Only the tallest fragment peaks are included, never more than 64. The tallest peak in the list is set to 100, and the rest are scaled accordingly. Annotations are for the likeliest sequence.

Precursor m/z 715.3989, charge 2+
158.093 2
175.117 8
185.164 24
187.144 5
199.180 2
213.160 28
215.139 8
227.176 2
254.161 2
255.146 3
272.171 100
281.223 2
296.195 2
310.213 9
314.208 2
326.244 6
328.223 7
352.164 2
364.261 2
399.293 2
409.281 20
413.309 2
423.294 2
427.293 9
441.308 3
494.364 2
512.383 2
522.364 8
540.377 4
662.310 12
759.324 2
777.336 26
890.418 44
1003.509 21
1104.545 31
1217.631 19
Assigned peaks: 272.171 y2 | 890.418 y8 | 1104.545 y10 | 213.160 b2 | 777.336 y7 | 185.164 a2 | 1003.509 y9 | 409.281 b4-H2O | 1217.631 y11 | 662.310 y6 | 310.213 internal LLT-H2O | 427.293 b4 | 175.117 y1 | 215.139 internal LT | 522.364 b5-H2O | 328.223 internal LLT | 326.244 b3 | 187.144 internal LT-CO | 540.377 b5 | 255.146 y2-NH3 | 441.308 internal LLTI | 227.176 internal LL | 512.383 a5 | 759.324 y7-H2O | 254.161 y2-H2O | 158.093 y1-NH3 | 199.180 internal LL-CO
Proposed peptide: VLLTILDTSSDPR [near certain]
Modifications: none; Mass error: +0.6 ppm; Precursor neutral mass: 1428.783 Da; Residues whose order the peaks leave open: V1-L2, T8-D11

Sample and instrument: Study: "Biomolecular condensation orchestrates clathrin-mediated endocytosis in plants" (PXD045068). Biological source: Arabidopsis thaliana. Sample conditions: strain: PSB-D; material: cell suspension culture. Enzyme used for proteolysis: trypsin. Spectrometer: Q Exactive.